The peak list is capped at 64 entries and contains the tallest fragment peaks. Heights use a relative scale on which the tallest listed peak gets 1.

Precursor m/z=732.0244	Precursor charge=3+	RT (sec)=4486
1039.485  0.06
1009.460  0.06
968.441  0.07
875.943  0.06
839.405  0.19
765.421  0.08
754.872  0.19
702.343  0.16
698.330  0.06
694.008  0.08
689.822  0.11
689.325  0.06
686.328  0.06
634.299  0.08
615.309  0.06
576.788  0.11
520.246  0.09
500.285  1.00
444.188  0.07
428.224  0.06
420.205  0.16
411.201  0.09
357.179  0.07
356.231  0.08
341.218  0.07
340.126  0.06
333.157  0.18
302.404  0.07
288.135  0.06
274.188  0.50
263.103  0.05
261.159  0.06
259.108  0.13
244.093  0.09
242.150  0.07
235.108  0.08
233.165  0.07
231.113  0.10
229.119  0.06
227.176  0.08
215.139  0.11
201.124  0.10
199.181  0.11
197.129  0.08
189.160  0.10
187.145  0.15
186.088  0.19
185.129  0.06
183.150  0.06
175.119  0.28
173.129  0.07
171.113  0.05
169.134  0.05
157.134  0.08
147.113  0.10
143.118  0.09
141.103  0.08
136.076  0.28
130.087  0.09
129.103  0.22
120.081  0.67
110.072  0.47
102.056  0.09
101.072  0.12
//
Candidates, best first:
  [-17.0265]-QFGQK[+114.0429]LQDLAEHSDPEVR (prob. 99%)
Mods: cyclisation to pyroglutamate on the N-terminus and a diglycine remnant of ubiquitin on K5; Elemental formula: C94H144N28O33; Calculated monoisotopic mass: 2193.0451 Da; Error: +2.9 ppm; Explained intensity: 73%; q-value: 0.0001; Source protein: Armadillo repeat-containing X-linked protein 5 (ARMCX5, Q6P1M9); Position in protein: 531-548; Taxon: Homo sapiens; Neutral mass: 2193.051 Da; Residues the ladder does not order: Q1-F2, G3-Q4, P15-E16
Identified fragments: 175.119: y1 +R, 274.188: y2 +V, 500.285: y4 +PE, 615.309: y5 +D, 702.343: y6 +S, 839.405: y7 +H, 420.205: y7 2+, 968.441: y8 +E, 1039.485: y9 +A, 520.246: y9 2+, 576.788: y10 2+ +L, 634.299: y11 2+ +D, 698.330: y12 2+ +Q, 754.872: y13 2+ +L, 875.943: y14 2+ +K[+114.0429], 259.108: b2 +[-17.0265]-QF, 444.188: b4 +GQ, 686.328: b5 +K[+114.0429], 411.201: y7-H2O 2+, 689.325: y12-H2O 2+, 689.822: y12-NH3 2+, 231.113: a2, 288.135: a3, 157.134: internal LA-CO, 185.129: internal LA, 186.088: internal GQ, 201.124: internal DL-CO, 229.119: internal DL, 242.150: internal LQ, 244.093: internal QD, 333.157: internal FGQ, 340.126: internal HSD, 356.231: internal K[+114.0429]L, 357.179: internal LQD, 428.224: internal GQK[+114.0429], 101.072: Q immonium, 102.056: E immonium, 110.072: H immonium, 120.081: F immonium

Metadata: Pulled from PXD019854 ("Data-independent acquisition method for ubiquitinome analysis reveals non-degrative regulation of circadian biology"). Organism of origin: Homo sapiens. Lysis in SDC buffer, reduction/alkylation, trypsin/LysC digestion; basic reversed-phase fractionation into 96 fractions concatenated into pools; K-ε-GG antibody diGly enrichment; nanoLC (50 cm C18) on Q Exactive HF-X, DDA Top12 HCD for library. The sample: strain: U2OS; material: cells; treatment: MG132 (proteasome inhibitor); dose: 10 µM; time: 4 h; medium: DMEM with 10% fetal bovine serum; extract: diGly (K-ε-GG) antibody enrichment; fraction: pool P1. The peptides result from digestion with trypsin. Fragmented by HCD.